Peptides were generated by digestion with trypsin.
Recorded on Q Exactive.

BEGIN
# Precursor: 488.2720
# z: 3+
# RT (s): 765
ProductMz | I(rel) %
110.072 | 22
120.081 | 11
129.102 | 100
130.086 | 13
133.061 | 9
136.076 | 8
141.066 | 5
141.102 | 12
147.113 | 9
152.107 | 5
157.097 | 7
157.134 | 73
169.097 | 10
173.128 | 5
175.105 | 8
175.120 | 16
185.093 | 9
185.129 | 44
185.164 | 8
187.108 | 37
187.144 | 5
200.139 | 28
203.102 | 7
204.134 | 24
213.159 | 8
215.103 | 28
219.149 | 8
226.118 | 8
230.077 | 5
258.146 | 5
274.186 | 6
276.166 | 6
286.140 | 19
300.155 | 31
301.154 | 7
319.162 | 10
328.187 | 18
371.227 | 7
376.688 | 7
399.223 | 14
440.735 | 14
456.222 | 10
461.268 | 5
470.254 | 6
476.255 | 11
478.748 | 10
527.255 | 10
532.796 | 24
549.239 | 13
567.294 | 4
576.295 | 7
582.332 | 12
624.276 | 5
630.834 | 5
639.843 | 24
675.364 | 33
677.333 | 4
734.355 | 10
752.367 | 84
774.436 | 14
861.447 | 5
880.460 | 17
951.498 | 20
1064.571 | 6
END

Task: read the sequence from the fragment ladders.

From precursor m/z 488.2720 and charge 3+, the neutral mass comes to 1461.794 Da.

y series (read from the C-terminus; start 19.018, water plus a proton):
y1 147.113: +128.095 = K
y2 204.134: +57.021 = G
y3 319.162: +115.028 = D
y4 456.222: +137.060 = H
y5 527.255: +71.033 = A
y7 752.367: +225.112 = a gap that could be P + Q
y8 880.460: +128.093 = K
y9 951.498: +71.038 = A
Taking the last y ion from MH+ leaves 511.30 = a gap that this step does not resolve

We read the b series from the N-terminus, starting from a proton (1.007):
b2 185.129: +184.122 = a gap that could be A + L/I
b3 300.155: +115.026 = D
b4 399.223: +99.068 = V

The complement of y 951.498 lies 113.09 from b 399.223: L/I

So far the sequence reads <184.122>DVLAK<225.112>AHDGK, with masses in place of the unread parts. I and L are not distinguished.

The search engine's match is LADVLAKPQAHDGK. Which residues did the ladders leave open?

184.122 Da is LA, whose residues add up to 184.121.
225.112 Da is PQ, whose residues add up to 225.111.
Peptide mass: 1461.794 Da (calculated).

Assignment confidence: high
Identified fragments: 147.113 -> y1 +K | 204.134 -> y2 +G | 319.162 -> y3 +D | 456.222 -> y4 +H | 527.255 -> y5 +A | 752.367 -> y7 +PQ | 376.688 -> y7^2+ | 880.460 -> y8 +K | 440.735 -> y8^2+ | 951.498 -> y9 +A | 476.255 -> y9^2+ | 532.796 -> y10^2+ +L | 582.332 -> y11^2+ +V | 639.843 -> y12^2+ +D | 675.364 -> y13^2+ +A | 185.129 -> b2 +LA | 300.155 -> b3 +D | 399.223 -> b4 +V | 129.102 -> y1-H2O | 130.086 -> y1-NH3 | 187.108 -> y2-NH3 | 301.154 -> y3-H2O | 734.355 -> y7-H2O | 630.834 -> y12-H2O^2+ | 157.134 -> a2 | 371.227 -> a4 | 185.164 -> int VL-CO | 200.139 -> int AK | 213.159 -> int VL | 215.103 -> int DV | 226.118 -> int PQ | 286.140 -> int ADV | 328.187 -> int DVL | 549.239 -> int PQAHD | 110.072 -> immonium H